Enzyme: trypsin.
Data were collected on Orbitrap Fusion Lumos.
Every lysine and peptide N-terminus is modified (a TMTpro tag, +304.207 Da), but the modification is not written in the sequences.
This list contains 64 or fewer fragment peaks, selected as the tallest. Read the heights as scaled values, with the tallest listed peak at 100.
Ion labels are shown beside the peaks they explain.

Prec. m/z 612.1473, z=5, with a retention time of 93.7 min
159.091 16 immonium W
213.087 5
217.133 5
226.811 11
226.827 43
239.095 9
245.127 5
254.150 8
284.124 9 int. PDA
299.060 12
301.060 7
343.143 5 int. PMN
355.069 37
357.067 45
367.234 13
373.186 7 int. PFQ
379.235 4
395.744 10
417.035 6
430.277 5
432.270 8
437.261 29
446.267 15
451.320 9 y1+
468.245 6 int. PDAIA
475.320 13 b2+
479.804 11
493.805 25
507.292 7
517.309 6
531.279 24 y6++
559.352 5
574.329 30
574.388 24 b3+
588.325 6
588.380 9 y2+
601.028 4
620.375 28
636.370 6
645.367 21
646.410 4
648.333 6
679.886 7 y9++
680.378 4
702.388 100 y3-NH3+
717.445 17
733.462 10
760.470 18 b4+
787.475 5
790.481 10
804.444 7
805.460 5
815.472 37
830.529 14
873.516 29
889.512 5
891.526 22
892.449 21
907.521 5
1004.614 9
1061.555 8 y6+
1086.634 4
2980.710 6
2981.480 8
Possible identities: {"GIVWPDAIAPFQVAILPMNMHK": "strong"}
Molecular formula: C131[13C]14H228N30[15N]4O33S2
Precursor error: +0.0 ppm
Share of listed intensity explained: 28%
Bond coverage: 7 of 21
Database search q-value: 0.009
Neutral mass: 3055.700 Da
Order taken from the database: G1-I2, P5-V13, A14-L16, P17-M20